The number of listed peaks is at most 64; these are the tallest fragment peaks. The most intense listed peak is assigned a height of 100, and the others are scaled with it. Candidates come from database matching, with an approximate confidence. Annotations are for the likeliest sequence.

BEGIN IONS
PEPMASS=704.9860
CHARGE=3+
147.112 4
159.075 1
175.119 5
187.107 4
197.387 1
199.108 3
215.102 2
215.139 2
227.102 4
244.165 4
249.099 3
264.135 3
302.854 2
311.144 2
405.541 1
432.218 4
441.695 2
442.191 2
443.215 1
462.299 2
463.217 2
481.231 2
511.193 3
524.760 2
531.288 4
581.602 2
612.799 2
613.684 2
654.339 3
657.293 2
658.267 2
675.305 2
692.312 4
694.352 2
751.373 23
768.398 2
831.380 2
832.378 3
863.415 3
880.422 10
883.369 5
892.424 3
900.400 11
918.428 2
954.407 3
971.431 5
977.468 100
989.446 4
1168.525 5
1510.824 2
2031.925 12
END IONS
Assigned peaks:
- 159.075: int SA
- 175.119: y1
- 199.108: int PE-CO
- 227.102: int PE
- 249.099: b2-NH3
- 432.218: y3
- 511.193: b4-NH3
- 531.288: y4
- 658.267: b5-NH3
- 694.352: y5
- 751.373: y6
- 831.380: b6
- 880.422: y7
- 900.400: b7-H2O
- 971.431: b8-H2O
- 977.468: y8
- 989.446: b8
Candidate: QHDFFK[Formyl]SAM[Oxidation]PEGYVQER
ID confidence: strong
Modifications: formylation on K6 and oxidation on M9
Chemical formula: C93H133N25O30S
Precursor error: -0.4 ppm
Bonds covered: 9 of 16
Neutral mass: 2111.936 Da

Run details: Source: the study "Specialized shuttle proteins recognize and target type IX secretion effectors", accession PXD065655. Taxonomy: Flavobacterium johnsoniae. Enzymatic digestion was performed using trypsin. These spectra were measured on Q Exactive Plus. Processing: isotope clusters collapsed and converted to charge 1; other peaks left as measured.